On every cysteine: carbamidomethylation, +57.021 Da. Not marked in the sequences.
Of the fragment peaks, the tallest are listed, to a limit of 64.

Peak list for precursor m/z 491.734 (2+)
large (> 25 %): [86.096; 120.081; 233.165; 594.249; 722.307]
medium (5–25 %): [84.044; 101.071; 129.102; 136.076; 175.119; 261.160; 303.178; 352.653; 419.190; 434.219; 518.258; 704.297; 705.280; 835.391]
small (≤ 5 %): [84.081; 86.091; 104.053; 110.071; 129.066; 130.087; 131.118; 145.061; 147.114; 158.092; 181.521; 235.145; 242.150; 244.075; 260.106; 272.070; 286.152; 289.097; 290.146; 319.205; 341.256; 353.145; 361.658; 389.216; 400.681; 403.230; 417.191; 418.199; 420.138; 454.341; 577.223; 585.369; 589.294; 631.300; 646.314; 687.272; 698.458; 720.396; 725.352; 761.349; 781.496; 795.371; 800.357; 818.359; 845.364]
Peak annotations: 175.119 (y1 +R), 303.178 (y2 +Q), 434.219 (y3 +M), 594.249 (y4 +C), 722.307 (y5 +Q), 361.658 (y5(2+)), 835.391 (y6 +L), 418.199 (y6(2+)), 261.160 (b2 +FL), 389.216 (b3 +Q), 158.092 (y1-NH3), 286.152 (y2-NH3), 417.191 (y3-NH3), 577.223 (y4-NH3), 705.280 (y5-NH3), 353.145 (y5-NH3(2+)), 818.359 (y6-NH3), 233.165 (a2), 242.150 (int. LQ), 260.106 (int. MQ), 289.097 (int. QC), 420.138 (int. QCM), 84.044 (Q-NH3 immonium), 86.096 (L/I immonium), 101.071 (Q immonium), 104.053 (M immonium), 120.081 (F immonium)
Interpretation: FLQCMQR - 0.99
Mods: only the fixed ones; Elemental formula: C41H67N13O11S2; Monoisotopic mass: 981.4524 Da; Protein: Ribosomal protein RPS15A (RPS15A, A0A125YJX2); Residues: 138-144; Protein's organism: Toxoplasma gondii; Measured neutral mass: 981.453 Da; Residues whose order the peaks leave open: none

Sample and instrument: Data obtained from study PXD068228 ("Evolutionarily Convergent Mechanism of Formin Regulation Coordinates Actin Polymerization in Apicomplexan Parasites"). This sample is of Toxoplasma gondii ME49 origin. Recorded for this sample: strain: ME49; extract: in-gel tryptic digest. Protease for the digest: trypsin. Mass spectrometer: Orbitrap Eclipse.